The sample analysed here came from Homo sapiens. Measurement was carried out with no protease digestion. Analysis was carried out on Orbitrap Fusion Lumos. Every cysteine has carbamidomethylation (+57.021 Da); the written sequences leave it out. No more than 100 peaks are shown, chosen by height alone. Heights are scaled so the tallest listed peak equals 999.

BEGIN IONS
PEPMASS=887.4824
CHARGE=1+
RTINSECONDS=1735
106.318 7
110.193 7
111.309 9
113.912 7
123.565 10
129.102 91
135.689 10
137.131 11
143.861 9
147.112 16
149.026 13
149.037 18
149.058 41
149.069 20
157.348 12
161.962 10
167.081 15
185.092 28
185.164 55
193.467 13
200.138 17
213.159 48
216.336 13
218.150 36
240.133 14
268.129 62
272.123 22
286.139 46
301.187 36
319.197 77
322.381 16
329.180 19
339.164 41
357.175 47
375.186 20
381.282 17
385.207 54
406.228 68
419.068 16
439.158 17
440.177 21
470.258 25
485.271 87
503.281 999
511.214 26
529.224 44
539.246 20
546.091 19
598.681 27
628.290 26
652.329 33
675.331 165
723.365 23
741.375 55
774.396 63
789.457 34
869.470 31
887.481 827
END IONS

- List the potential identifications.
  #1 IVGDPSTAK, probability 99%

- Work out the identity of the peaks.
  129.10 y1-H2O | 147.11 y1 | 167.08 internal PS-H2O | 185.09 internal PS | 185.16 a2 | 200.14 y2-H2O | 213.16 b2 | 218.15 y2 | 268.13 internal PST-H2O | 272.12 internal VGD | 286.14 internal PST | 301.19 y3-H2O | 319.20 y3 | 357.18 internal PSTA | 385.21 b4 | 406.23 y4 | 485.27 y5-H2O | 503.28 y5 | 652.33 b7-H2O | 675.33 y7 | 723.37 b8-H2O | 741.38 b8 | 774.40 y8 | 869.47 parent-H2O | 887.48 parent

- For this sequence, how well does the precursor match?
  Against the calculated m/z of 887.4833, the error is -1.0 ppm.

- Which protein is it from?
  DNA replication licensing factor MCM6 (MCM6, Q14566), residues 394 to 402.

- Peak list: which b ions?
  b2, b4 and b8.